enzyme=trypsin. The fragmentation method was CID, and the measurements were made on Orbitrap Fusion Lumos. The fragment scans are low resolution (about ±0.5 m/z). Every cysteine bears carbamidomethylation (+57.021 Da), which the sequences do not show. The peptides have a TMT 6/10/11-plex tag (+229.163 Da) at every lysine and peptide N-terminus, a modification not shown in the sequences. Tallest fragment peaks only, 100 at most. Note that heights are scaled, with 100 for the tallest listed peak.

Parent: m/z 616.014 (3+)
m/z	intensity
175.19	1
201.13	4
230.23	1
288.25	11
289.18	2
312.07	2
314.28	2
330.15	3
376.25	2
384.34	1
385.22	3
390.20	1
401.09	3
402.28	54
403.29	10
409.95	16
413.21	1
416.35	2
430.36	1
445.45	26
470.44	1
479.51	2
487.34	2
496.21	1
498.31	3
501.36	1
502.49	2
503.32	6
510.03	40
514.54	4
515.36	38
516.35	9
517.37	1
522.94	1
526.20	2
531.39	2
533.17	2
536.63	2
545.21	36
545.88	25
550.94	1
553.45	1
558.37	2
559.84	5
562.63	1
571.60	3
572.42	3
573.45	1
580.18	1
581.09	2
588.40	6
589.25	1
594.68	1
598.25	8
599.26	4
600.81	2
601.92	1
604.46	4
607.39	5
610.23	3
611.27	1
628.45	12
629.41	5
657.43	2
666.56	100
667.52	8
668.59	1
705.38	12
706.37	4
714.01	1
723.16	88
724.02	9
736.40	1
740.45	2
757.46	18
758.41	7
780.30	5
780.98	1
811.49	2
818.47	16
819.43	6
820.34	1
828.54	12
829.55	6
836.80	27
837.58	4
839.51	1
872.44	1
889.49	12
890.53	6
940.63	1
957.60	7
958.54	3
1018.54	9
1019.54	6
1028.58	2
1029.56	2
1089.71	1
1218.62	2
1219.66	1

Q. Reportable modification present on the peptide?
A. No modification to report.

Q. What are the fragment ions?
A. {"y2": 288.25, "y3": 402.28, "y4": 515.36, "y5": 628.45, "y6": 757.46, "y7": 828.54, "y8": 957.60, "y8++": 479.51, "y10++": 571.60, "b4": 558.37, "b5": 705.38, "b6": 818.47, "b6++": 409.95, "b7": 889.49, "b7++": 445.45, "b8": 1018.54, "b8++": 510.03, "b9++": 545.21, "b10": 1218.62, "b11++": 666.56, "b12++": 723.16, "b14++": 836.80, "y3-NH3": 385.22, "y4-NH3": 498.31, "y7-NH3": 811.49, "y3 M+1": 403.29, "y4 M+1": 516.35, "y5 M+1": 629.41, "b5 M+1": 706.37, "y6 M+1": 758.41, "b6 M+1": 819.43, "y7 M+1": 829.55, "b7 M+1": 890.53, "y8 M+1": 958.54, "b8 M+1": 1019.54, "b10 M+1": 1219.66}

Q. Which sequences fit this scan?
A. AEAGFLAEAELLNLR
Posterior probability: 0.99
Also possible: none found

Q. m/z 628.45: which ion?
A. You are looking at y5 at m/z 628.45, which corresponds to the last 5 residues (LLNLR), charge 1+.

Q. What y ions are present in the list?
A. y2, y3, y4, y5, y6, y7, y8 and y10.